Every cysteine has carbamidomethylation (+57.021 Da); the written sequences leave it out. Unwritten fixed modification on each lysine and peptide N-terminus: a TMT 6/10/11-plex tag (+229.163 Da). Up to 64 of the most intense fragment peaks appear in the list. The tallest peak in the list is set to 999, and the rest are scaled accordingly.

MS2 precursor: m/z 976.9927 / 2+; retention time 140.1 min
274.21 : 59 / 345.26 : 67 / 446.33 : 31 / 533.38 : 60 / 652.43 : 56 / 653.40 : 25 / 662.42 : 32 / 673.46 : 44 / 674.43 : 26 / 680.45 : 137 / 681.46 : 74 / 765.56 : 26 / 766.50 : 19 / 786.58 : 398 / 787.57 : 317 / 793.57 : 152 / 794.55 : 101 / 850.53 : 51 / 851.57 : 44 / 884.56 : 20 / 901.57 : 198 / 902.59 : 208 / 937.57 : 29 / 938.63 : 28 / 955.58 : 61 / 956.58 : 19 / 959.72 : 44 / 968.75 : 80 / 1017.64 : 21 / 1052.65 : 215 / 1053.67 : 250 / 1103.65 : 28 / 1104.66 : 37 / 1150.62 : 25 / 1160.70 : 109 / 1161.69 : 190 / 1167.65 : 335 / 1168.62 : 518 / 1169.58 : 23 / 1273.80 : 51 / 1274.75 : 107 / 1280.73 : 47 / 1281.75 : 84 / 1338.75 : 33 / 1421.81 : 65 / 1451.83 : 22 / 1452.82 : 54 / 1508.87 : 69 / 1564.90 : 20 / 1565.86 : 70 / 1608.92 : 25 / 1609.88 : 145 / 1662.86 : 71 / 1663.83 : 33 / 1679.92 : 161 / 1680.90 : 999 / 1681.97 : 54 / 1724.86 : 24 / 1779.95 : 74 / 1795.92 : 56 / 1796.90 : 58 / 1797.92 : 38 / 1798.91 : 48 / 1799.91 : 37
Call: DTSFLGSDDIGNIDVR (very strong)
Elemental formula: C80[13C]4H134N21[15N]O31
Theoretical neutral mass: 1951.9690 Da
Precursor mass error: +1.0 ppm
Bonds covered: 13 of 15
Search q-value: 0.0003
Source protein: E3 SUMO-protein ligase RanBP2 (RANBP2, P49792)
Position in protein: 397-412
Protein's organism: Homo sapiens
Residues the ladder does not order: G11-N12, V15-R16
Interpreted peaks:
274.21: y2
345.26: b1
446.33: b2
533.38: b3
652.43: a4
662.42: b4-H2O
673.46: y6
680.45: b4
681.46: b4 M+1
765.56: a5
786.58: y7
793.57: b5
794.55: b5 M+1
850.53: b6
884.56: y8-NH3
901.57: y8
937.57: b7
1052.65: b8
1103.65: y10
1150.62: b9-NH3
1160.70: y11
1167.65: b9
1273.80: y12
1280.73: b10
1451.83: b12
1564.90: b13
1608.92: y15
1662.86: b14-NH3
1663.83: b14-NH3 M+1
1679.92: b14

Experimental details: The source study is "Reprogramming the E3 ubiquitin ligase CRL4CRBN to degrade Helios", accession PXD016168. The analysed material came from Homo sapiens. Sample details: run type: fraction series; strain: Jurkat; material: cells; health: T-cell acute lymphoblastic leukemia cell line; time: 4 hours; tmt channels: vehicle (DMSO) x3, ALV1 1 µM, ALV2 1 µM; fraction: 13. Protease used: trypsin. These are CID spectra acquired on Orbitrap Fusion Lumos. Fragment m/z values are accurate only to about 0.5.